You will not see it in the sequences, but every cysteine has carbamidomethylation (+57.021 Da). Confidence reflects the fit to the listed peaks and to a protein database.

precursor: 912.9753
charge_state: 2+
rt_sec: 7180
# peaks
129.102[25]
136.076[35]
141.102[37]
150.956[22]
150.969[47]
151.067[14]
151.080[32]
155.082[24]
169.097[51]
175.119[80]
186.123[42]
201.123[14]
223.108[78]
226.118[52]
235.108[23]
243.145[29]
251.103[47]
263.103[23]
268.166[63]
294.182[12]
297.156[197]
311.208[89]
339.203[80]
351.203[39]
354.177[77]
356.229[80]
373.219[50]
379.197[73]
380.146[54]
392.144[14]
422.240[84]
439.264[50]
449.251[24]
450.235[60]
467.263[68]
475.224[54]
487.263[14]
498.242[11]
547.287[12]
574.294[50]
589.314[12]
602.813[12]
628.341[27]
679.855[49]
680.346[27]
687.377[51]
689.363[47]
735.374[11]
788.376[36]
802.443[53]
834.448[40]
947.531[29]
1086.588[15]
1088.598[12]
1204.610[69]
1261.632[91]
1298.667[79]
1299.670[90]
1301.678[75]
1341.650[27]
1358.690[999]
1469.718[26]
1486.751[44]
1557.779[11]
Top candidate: LGPAQPGPCLFLSNPTR
Assignment confidence: secure
Modifications: only the fixed ones
Matched intensity: 65%
Protein match: C-Jun-amino-terminal kinase-interacting protein 2 (Mapk8ip2, Q9ERE9)
Location: 430-446
Annotation: 141.102 -> internal PA-CO; 155.082 -> internal GP; 169.097 -> internal PA; 175.119 -> y1+; 201.123 -> internal LS; 226.118 -> internal QP; 268.166 -> b3+; 297.156 -> internal PAQ; 311.208 -> a4+; 339.203 -> b4+; 354.177 -> internal GPAQ; 373.219 -> y3+; 439.264 -> a5+; 449.251 -> b5-H2O+; 450.235 -> b5-NH3+; 467.263 -> b5+; 487.263 -> y4+; 547.287 -> b6-NH3+; 574.294 -> y5+; 602.813 -> y10++; 679.855 -> y12++; 687.377 -> y6+; 834.448 -> y7+; 947.531 -> y8+; 1204.610 -> y10+; 1261.632 -> y11+; 1358.690 -> y12+; 1469.718 -> y13-NH3+; 1486.751 -> y13+; 1557.779 -> y14+

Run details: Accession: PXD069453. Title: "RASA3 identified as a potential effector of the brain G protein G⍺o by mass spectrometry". Source species: Mus musculus. Experimental condition: material: whole brain lysate immunoprecipitate; treatment: control IgG IP; extract: gel plug in-gel tryptic digest. Enzymatic digestion was performed using trypsin. Peptides were fragmented with HCD and the spectra were recorded on Q Exactive Plus.